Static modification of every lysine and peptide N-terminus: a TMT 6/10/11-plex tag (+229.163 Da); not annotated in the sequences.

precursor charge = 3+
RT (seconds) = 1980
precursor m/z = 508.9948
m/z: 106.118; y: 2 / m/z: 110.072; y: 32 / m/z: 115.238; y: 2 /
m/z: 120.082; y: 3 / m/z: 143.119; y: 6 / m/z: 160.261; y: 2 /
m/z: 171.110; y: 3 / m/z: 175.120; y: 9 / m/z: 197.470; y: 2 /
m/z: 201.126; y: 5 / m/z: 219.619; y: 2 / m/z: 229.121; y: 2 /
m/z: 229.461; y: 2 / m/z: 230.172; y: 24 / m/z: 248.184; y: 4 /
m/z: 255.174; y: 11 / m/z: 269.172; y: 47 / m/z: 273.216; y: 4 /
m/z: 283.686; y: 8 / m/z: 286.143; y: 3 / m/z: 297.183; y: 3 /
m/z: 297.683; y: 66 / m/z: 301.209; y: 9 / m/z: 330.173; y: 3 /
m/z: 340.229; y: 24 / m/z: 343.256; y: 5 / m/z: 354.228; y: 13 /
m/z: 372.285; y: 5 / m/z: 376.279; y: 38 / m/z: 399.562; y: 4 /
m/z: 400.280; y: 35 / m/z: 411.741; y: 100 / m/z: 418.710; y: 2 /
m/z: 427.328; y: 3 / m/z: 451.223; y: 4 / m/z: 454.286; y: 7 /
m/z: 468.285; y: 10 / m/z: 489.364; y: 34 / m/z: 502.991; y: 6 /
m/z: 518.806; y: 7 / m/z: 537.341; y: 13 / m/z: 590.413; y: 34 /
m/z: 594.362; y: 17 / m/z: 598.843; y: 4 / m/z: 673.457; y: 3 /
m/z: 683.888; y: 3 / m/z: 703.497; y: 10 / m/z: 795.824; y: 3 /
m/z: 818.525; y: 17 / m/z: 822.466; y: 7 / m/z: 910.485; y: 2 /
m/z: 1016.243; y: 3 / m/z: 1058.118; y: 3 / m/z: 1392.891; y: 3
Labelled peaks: b6++ (411.74); b4++ (297.68); b3++ (269.17); y1 (376.28); b2 (400.28); y2 (489.36); y3 (590.41); imm(H) (110.07); cleaved tag (230.17); b4 (594.36); y5 (818.53); b5++ (354.23); b3 (537.34); b7++ (468.29); y4 (703.50); b1 (301.21); b6 (822.47); b8++ (518.81); parent-H2O+++ (502.99); a2 (372.29); int(ID-CO) (201.13); a1 (273.22); int(GID) (286.14); int(ID) (229.12)
Sequence: AVHGIDLTIK
Posterior probability: 99%
Modified residues: only the fixed ones | Chemical formula: C64[13C]8H123N15[15N]2O18 | Precursor error: +12.1 ppm

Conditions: A single TMT-labelled proteomics run of an Erwinia sample, apparently testing acquisition settings (Top10 HCD, isolation width 2, stepped collision energy 45, 60 min gradient). The protease used was trypsin. The fragmentation method was HCD.